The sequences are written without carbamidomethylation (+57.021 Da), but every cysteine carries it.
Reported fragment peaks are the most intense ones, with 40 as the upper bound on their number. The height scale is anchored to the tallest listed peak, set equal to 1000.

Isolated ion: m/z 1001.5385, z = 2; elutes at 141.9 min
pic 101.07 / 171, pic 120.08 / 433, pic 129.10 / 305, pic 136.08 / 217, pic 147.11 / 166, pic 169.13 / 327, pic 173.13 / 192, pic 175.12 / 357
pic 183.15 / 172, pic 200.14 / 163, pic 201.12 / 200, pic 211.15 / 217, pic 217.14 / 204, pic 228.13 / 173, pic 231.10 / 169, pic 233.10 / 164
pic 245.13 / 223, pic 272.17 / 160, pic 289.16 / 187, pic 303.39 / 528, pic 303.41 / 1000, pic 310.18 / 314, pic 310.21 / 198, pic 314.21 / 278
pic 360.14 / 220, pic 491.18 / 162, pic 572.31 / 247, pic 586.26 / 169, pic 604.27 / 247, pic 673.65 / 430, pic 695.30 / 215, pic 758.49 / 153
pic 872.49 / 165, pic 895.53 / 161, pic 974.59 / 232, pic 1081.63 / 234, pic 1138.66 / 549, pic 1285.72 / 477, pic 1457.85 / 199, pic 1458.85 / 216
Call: IMTEEIFGPVLSIYVYK - very strong, 99%
Calculated monoisotopic mass: 2001.0533 Da
Precursor mass error: +4.6 ppm
Cleavages seen: 8 of 16
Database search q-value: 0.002
Protein's organism: Drosophila melanogaster
Neutral mass: 2001.062 Da
Order not fixed by the main ion series: I1-M2, T3-E5, P9-I13, Y14-V15
Fragment annotation: 147.11 y1, 310.18 y2, 572.31 y4, 1081.63 y9, 1138.66 y10, 1285.72 y11, 245.13 b2, 604.27 b5, 129.10 y1-H2O, 586.26 b5-H2O, 217.14 a2, 310.21 int PVL, 314.21 int LSI, 360.14 int TEE, 491.18 int MTEE, 120.08 imm. F, 136.08 imm. Y

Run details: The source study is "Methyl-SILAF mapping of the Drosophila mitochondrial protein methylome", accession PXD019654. Derived from Drosophila melanogaster. Larvae grown on holidic food with light or isotope-labelled serine; total larval proteins reduced, alkylated, trypsin-digested, desalted on C18; LC-MS/MS on Q Exactive HF. Digestion of the proteins employed trypsin. Fragmented by HCD.